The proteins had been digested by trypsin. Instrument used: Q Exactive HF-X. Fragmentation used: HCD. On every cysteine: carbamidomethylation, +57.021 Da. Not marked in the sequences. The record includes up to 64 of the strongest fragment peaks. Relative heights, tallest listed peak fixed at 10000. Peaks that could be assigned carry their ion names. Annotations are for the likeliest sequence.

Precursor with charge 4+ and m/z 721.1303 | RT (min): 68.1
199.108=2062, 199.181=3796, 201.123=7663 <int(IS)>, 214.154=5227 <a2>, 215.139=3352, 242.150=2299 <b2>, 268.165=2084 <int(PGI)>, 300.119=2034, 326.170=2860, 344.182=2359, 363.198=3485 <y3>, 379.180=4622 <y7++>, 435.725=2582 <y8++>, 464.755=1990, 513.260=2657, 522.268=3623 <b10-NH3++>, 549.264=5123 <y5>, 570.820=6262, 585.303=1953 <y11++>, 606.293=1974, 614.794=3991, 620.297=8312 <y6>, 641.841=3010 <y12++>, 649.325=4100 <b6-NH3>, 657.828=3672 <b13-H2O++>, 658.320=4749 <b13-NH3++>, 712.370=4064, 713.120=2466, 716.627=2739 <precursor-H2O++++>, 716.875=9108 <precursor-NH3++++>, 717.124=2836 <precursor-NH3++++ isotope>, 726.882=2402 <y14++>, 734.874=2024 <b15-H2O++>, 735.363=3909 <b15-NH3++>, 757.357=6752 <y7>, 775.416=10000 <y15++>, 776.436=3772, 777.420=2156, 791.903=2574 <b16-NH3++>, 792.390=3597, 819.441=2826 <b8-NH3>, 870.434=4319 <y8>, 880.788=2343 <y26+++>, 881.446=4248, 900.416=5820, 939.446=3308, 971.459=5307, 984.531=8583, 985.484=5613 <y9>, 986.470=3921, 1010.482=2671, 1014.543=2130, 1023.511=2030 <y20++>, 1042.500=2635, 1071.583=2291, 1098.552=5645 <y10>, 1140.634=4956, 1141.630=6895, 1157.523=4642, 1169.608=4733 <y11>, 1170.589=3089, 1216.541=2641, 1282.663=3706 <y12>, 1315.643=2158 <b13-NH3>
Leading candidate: QISSHLGLHSASNPGILALDLHAADTSR
Conf.: 0.90
PTMs: none
Chemical formula: C123H201N39O41
Precursor error: +2.7 ppm
Explained intensity: 55%
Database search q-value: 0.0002
Order not fixed by the main ion series: Q1-I2, S3-L8, H9-N13, G15-I16, A24-D25, T26-R28